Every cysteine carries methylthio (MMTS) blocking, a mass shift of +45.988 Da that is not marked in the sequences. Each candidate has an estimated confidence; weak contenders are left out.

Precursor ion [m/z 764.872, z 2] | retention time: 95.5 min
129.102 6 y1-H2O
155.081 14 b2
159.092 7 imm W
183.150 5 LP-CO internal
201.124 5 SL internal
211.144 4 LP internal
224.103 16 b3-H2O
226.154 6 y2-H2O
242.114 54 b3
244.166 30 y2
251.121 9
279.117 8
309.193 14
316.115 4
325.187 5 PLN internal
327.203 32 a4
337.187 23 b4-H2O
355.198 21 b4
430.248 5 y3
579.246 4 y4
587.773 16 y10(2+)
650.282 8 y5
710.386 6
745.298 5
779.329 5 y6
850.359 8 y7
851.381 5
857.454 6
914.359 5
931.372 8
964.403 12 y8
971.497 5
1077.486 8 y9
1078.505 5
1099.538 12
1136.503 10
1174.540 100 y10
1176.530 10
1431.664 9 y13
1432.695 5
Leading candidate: PGSLPLNAEACWPK 99%
PTMs: only the fixed ones
Chemical formula: C68H105N17O19S2
Monoisotopic mass: 1527.7214 Da
Explained intensity: 77%
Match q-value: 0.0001
Order not fixed by the main ion series: P13-K14

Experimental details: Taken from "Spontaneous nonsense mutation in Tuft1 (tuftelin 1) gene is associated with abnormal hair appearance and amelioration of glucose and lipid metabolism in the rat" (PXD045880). The sample was taken from Rattus norvegicus. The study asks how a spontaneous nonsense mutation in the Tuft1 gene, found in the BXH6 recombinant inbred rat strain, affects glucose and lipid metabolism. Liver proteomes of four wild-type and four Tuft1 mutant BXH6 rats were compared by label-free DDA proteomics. Sample conditions: strain: BXH6 recombinant inbred; material: liver; genotype: wild type. Proteolysis: trypsin. Setup: Orbitrap Exploris 480, HCD.